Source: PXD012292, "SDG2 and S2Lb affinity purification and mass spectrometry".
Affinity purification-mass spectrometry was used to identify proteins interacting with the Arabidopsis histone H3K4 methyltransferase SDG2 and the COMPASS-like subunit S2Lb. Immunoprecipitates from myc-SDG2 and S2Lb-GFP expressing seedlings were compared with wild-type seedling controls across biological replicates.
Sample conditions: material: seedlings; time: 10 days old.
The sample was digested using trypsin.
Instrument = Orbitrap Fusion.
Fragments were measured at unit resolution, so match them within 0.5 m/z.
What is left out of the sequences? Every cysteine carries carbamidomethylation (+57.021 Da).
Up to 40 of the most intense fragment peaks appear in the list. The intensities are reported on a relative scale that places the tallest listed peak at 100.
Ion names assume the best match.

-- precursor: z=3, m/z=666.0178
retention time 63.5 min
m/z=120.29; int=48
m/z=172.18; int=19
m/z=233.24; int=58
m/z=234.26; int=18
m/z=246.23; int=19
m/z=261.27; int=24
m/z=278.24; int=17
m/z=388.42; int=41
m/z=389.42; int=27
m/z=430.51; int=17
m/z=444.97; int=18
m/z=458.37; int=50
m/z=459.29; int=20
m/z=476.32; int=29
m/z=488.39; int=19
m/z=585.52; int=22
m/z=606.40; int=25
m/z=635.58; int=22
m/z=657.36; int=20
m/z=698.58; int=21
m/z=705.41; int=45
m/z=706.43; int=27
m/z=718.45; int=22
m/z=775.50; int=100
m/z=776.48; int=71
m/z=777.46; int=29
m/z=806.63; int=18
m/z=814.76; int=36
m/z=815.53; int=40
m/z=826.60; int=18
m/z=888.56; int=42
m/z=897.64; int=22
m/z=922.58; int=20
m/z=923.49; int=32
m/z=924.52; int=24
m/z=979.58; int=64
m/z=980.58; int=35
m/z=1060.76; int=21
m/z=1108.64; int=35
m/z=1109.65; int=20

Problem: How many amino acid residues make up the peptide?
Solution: Peptide length = 18 residues.

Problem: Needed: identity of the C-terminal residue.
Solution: K (lysine).

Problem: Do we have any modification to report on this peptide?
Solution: No, none.

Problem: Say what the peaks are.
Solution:
  488.39 y_4+
  635.58 y_5+
  922.58 y_8+
  979.58 y_9+
  1108.64 y_10+
  826.60 y_15++
  458.37 b_4+
  278.24 b_5++
  718.45 b_6+
  775.50 b_7+
  388.42 b_7++
  888.56 b_8+
  444.97 b_8++
  120.29 imm F
  459.29 b_4+ 13C
  980.58 y_9+ 13C
  1109.65 y_10+ 13C

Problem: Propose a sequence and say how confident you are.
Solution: RTSIPYGLEGGTEFVLEK, 0.99

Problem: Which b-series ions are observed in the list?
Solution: b4, b5, b6, b7 and b8.

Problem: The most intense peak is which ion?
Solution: m/z 775.50 is identified as b_7+, representing the first 7 residues (RTSIPYG), charge 1+.

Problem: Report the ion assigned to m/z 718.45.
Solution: Identity of m/z 718.45: b_6+ - the first 6 residues (RTSIPY), charge 1+.

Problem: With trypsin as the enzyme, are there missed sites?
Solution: 1, located after R1.